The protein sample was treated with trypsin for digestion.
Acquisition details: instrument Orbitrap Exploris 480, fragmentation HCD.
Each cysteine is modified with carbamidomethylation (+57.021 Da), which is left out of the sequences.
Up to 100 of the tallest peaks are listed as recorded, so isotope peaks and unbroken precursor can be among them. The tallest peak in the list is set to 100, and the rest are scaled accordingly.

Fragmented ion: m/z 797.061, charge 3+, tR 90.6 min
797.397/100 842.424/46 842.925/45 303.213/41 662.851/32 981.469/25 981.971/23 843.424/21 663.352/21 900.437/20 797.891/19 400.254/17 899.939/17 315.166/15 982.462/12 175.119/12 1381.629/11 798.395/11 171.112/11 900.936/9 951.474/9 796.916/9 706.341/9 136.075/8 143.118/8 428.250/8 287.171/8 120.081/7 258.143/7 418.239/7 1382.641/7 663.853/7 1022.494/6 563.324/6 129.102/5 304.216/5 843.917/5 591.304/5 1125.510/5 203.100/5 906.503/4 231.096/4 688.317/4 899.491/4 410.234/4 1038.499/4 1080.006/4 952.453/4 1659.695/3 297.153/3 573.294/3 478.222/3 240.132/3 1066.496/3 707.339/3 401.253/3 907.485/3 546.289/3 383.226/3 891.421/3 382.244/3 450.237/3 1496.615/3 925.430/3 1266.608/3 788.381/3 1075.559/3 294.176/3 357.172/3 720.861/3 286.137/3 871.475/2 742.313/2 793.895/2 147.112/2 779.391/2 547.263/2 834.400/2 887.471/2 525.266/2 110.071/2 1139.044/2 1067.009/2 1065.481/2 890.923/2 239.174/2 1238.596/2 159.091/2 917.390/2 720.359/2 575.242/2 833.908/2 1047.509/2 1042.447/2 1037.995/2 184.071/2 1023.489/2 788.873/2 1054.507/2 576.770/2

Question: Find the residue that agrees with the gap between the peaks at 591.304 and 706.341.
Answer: The observed gap, 115.037, agrees with the residue mass of aspartate (D), 115.027.

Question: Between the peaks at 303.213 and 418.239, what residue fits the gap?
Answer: The gap amounts to 115.026; the matching residue is aspartate (D) at residue mass 115.027.

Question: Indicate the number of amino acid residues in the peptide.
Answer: Its length is 22 residues.

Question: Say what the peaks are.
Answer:
  175.12 y1 +R
  303.21 y2 +K
  418.24 y3 +D
  899.49 y7
  662.85 y12^2
  720.36 y13^2 +D
  793.90 y14^2 +F
  842.42 y15^2 +P
  899.94 y16^2 +D
  981.47 y17^2 +Y
  1038.00 y18^2 +L
  171.11 b2 +LG
  258.14 b3 +S
  315.17 b4 +G
  428.25 b5 +L
  591.30 b6 +Y
  706.34 b7 +D
  1065.48 b10 +PFD
  833.91 y15-NH3^2
  890.92 y16-H2O^2
  891.42 y16-NH3^2
  240.13 b3-H2O
  297.15 b4-H2O
  410.23 b5-H2O
  573.29 b6-H2O
  688.32 b7-H2O
  143.12 a2
  287.17 a4
  400.25 a5
  120.08 Imm-F
  136.08 Imm-Y
  304.22 y2+i
  401.25 a5+i
  663.35 y12^2+i
  663.85 y12^2+2i
  707.34 b7+i
  720.86 y13^2+i
  842.93 y15^2+i
  843.42 y15^2+2i
  900.44 y16^2+i
  900.94 y16^2+2i
  981.97 y17^2+i
  1038.50 y18^2+i

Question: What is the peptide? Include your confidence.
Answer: LGSGLYDPFDPAAADRPLDDKR [99%]

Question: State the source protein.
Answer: HD domain protein (RL1518, Q1MJ47, Rhizobium johnstonii), residues 154 to 175 (shared; other genes: 13).

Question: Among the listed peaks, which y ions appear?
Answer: y1, y2, y3, y7, y12, y13, y14, y15, y16, y17 and y18.